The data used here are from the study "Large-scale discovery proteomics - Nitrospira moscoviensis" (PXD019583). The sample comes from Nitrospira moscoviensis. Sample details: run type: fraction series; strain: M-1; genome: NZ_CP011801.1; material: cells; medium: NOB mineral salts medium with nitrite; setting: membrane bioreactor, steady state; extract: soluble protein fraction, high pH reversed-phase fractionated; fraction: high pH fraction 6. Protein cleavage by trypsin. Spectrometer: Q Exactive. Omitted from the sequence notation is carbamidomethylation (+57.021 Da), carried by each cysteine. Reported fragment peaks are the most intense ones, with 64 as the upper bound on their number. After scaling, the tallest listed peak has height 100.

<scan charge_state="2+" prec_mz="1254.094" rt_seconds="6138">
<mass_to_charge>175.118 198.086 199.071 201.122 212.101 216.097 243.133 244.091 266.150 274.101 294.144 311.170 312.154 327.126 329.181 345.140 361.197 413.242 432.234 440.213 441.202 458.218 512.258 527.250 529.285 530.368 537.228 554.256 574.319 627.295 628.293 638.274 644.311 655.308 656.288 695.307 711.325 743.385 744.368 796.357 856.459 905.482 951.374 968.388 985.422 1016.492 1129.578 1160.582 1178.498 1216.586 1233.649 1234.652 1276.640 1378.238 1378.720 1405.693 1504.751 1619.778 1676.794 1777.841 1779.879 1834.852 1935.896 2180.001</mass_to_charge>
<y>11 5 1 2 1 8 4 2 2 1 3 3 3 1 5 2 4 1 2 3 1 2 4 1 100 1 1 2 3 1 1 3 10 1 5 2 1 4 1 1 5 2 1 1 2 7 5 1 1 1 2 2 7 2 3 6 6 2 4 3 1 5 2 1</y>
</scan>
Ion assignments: 175.118 [y1 +R]; 361.197 [y2 +W]; 432.234 [y3 +A]; 529.285 [y4 +P]; 644.311 [y5 +D]; 743.385 [y6 +V]; 856.459 [y7 +L]; 1016.492 [y8 +C]; 1129.578 [y9 +L]; 1276.640 [y10 +F]; 1405.693 [y11 +E]; 1504.751 [y12 +V]; 1619.778 [y13 +D]; 1676.794 [y14 +G]; 1777.841 [y15 +T]; 1834.852 [y16 +G]; 1935.896 [y17 +T]; 216.097 [b2 +QS]; 329.181 [b3 +L]; 458.218 [b4 +E]; 512.258 [y4-17]; 627.295 [y5-17]; 744.368 [y12-17^2+]; 198.086 [b2-18]; 199.071 [b2-17]; 311.170 [b3-18]; 312.154 [b3-17]; 440.213 [b4-18]; 441.202 [b4-17]; 554.256 [b5-18]; 655.308 [b6-18]; 656.288 [b6-17]; 985.422 [b10-18]; 201.122 [SL internal]; 243.133 [LE internal]; 244.091 [EN internal]; 274.101 [TGD internal]; 327.126 [ENT-18 internal]; 345.140 [ENT internal]
Possible identities:
#1 QSLENTGTGDVEFLCLVDPAWR	0.99
PTMs: only the fixed ones; Molecular formula: C109H167N29O37S; Theoretical neutral mass: 2506.1798 Da; Explained intensity: 85%; Cleavages seen: 20 of 21; Protein: Cupin type-2 domain-containing protein (NITMOv2_0859, A0A0K2G8V7); Protein positions: 91-112; Neutral mass: 2506.173 Da; Order not fixed by the main ion series: Q1-S2